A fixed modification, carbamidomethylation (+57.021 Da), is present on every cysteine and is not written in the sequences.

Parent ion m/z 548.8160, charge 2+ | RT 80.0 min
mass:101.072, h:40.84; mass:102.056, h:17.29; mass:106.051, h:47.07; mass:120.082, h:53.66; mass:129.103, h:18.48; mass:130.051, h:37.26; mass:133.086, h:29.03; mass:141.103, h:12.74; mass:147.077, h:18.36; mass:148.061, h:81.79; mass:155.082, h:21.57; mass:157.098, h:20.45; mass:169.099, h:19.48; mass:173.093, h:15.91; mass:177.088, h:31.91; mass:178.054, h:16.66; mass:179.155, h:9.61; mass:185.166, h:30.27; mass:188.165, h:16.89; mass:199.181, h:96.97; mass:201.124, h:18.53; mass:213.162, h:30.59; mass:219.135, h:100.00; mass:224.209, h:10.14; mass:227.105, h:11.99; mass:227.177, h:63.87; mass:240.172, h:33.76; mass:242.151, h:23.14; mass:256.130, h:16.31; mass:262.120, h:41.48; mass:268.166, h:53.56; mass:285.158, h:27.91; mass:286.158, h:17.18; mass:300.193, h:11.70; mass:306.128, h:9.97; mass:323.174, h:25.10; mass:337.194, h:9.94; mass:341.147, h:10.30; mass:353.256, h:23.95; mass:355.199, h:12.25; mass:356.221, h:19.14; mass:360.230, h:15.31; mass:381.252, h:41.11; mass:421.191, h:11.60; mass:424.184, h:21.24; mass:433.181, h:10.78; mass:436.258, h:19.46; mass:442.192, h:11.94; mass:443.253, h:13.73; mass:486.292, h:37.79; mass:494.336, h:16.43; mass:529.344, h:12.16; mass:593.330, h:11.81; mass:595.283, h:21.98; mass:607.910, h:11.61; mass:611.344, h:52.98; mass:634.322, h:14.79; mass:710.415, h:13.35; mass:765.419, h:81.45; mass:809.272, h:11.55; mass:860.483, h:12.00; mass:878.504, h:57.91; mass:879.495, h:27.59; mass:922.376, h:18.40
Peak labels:
* 106.051 = y1
* 219.135 = y2
* 486.292 = y5
* 227.177 = b2
* 356.221 = b3
* 443.253 = b4
* 611.344 = b6
* 765.419 = b8
* 878.504 = b9
* 201.124 = y2-H2O
* 593.330 = b6-H2O
* 199.181 = a2
* 256.130 = internal SPA
* 268.166 = internal PGI
* 323.174 = internal PAPG
* 381.252 = internal PGII
* 436.258 = internal PAPGI
* 102.056 = immonium E
Top candidate: LIESPAPGIIS [very strong, 99%]
Modifications: none; Formula: C50H85N11O16; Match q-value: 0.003; Protein match: ATP synthase subunit alpha, chloroplastic (atpA, P06283); Residues: 129-139; Organism: Marchantia polymorpha; Measured neutral mass: 1095.617 Da; Cleavage: one end was not made by the enzyme

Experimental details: The sample is from Marchantia polymorpha. The study sets up miniTurbo-based proximity biotin labelling in the liverwort Marchantia polymorpha, using the plasma membrane SNARE proteins MpSYP12A and MpSYP13B as baits. Streptavidin pulldowns are compared with a Myc co-immunoprecipitation approach to identify candidate interactors of each SNARE. Proteolysis was carried out with trypsin. These are HCD spectra acquired on Q Exactive.